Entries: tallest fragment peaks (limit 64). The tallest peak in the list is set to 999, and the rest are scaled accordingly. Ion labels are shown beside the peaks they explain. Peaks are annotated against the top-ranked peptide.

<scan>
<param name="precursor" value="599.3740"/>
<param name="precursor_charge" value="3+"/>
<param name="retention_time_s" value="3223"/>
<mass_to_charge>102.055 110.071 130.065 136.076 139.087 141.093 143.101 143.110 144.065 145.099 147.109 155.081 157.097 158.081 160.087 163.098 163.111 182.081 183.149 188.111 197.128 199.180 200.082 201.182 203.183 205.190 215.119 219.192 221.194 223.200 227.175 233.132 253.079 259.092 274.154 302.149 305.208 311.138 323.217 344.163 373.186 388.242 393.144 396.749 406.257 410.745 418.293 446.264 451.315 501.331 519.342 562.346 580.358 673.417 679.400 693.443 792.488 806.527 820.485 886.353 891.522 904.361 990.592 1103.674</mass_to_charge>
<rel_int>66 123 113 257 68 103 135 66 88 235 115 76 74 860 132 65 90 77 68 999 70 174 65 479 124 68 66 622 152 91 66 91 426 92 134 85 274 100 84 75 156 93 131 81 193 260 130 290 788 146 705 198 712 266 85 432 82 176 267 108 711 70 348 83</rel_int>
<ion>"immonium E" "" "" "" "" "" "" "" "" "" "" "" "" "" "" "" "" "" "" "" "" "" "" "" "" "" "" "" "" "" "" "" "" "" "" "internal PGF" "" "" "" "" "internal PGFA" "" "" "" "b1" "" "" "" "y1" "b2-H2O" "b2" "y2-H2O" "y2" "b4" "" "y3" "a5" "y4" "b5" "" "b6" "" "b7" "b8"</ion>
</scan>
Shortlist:
1. [iTRAQ8plex]-TIPGFAVLIEK[iTRAQ8plex] [confident, 99%]
Formula: C71[13C]14H142N18[15N]2O21 | Calculated mass: 1795.1069 Da | Precursor mass error: -3.7 ppm | Explained intensity: 40% | Bonds covered: 9 of 10 | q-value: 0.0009 | Protein: phosphatidylinositol-3,5-bisphosphate 3-phosphatase (C7M84_006680, A0A3R7PRL1) | Position in protein: 421-431 | Precursor neutral mass: 1795.100 Da

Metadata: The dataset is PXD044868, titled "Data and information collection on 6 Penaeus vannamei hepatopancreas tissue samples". The sample was obtained from Penaeus vannamei. Recorded for this sample: material: hepatopancreas; treatment: white spot syndrome virus infection; time: 12 h post infection. Digest: trypsin. Note that the instrument was Q Exactive HF.